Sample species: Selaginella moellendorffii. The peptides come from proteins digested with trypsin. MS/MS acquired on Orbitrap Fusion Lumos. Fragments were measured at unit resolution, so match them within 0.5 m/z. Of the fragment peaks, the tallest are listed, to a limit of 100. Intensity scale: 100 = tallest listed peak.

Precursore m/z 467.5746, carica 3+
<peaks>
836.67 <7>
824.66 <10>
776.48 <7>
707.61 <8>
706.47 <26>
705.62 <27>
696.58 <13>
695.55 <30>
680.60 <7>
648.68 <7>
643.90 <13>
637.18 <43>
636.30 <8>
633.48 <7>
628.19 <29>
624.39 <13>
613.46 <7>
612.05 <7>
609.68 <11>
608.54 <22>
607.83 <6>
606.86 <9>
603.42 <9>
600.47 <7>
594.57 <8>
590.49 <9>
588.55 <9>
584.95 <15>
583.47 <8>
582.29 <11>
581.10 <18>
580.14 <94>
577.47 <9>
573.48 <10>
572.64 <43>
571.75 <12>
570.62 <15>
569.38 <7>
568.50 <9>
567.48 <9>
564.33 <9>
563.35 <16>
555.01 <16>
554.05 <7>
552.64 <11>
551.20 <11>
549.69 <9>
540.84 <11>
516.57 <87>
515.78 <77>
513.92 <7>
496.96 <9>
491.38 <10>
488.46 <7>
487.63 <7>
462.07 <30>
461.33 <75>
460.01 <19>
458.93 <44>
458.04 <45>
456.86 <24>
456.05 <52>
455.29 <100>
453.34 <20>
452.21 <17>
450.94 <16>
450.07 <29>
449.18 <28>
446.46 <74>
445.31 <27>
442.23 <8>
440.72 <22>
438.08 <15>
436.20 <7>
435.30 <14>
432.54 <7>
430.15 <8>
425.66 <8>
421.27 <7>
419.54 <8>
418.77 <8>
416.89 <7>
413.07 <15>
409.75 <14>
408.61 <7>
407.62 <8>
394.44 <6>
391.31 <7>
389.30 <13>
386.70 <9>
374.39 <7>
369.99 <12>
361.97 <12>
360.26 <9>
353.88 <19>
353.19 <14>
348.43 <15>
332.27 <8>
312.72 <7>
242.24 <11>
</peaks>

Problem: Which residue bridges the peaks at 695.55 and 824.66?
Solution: That is a gap of 129.11, so it matches glutamate (E) (residue mass 129.04).

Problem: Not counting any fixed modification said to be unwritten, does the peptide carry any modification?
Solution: Yes. What should be reported: oxidation on M1.

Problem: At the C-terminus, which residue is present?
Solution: Lysine [K].

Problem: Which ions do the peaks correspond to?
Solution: 332.27 = y(3), 445.31 = y(4), 608.54 = y(5), 695.55 = y(6), 348.43 = y(6)(2+), 824.66 = y(7), 577.47 = b(5), 353.88 = b(6)(2+), 609.68 = y(5) isotope, 696.58 = y(6) isotope

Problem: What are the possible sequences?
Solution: {"M(ox)KETAESYLGKK": 0.98}

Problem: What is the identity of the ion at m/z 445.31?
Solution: mz=445.31; ion=y(4); description=the last 4 residues (LGKK), charge 1+

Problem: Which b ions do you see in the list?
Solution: b5 and b6.